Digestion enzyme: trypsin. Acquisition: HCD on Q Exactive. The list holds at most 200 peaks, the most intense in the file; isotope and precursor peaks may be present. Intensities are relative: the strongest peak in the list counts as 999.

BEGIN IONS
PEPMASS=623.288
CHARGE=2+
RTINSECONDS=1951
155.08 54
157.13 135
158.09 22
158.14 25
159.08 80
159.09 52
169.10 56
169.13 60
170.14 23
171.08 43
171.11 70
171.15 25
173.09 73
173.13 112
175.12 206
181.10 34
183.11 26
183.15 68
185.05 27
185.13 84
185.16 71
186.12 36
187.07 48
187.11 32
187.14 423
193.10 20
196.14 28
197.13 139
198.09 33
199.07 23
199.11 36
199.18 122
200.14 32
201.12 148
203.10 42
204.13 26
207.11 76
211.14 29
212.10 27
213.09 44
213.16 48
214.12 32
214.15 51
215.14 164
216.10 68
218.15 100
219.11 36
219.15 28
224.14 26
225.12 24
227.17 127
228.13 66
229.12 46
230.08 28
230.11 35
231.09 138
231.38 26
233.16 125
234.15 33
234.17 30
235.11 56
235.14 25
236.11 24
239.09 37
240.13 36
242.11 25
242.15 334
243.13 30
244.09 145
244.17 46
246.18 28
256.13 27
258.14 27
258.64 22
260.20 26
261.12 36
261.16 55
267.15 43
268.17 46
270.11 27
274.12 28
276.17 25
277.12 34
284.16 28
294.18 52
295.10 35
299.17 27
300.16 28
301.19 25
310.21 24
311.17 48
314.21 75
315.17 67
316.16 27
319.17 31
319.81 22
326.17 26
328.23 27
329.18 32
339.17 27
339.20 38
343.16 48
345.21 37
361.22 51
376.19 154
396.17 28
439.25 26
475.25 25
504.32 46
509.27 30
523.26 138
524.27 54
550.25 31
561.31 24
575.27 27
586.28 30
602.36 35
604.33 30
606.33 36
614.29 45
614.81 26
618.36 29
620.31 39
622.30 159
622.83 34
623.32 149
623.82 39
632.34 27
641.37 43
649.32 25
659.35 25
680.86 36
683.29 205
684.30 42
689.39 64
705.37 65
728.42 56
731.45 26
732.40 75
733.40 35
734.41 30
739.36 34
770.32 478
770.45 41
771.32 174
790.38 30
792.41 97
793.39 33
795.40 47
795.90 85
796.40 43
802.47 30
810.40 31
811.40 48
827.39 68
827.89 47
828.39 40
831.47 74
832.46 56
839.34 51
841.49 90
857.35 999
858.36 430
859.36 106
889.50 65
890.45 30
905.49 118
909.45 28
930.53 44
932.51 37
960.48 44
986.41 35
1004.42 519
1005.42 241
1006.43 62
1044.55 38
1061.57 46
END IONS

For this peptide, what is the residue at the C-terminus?
R = arginine.

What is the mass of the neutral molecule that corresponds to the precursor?
Subtract 1.00728 from the m/z and multiply the result by 2: 1244.561 Da.

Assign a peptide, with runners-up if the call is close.
AGLFSSC[+57.0215]FGGSR, very high, 99%

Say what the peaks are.
158.09  y1-NH3
175.12  y1
214.15  a3
224.14  b3-H2O
242.15  b3
319.17  y3
376.19  y4
523.26  y5
524.27  y5+i
550.25  y10-H2O^2
683.29  y6
684.30  y6+i
770.32  y7
771.32  y7+i
839.34  y8-H2O
857.35  y8
858.36  y8+i
859.36  y8+2i
986.41  y9-H2O
1004.42  y9
1005.42  y9+i
1006.43  y9+2i
Another precursor seems to contribute: AGSAASLSSLLNR/2 at m/z 623.84, with b3 216.10, y5 602.36, y6 689.39, y7 802.47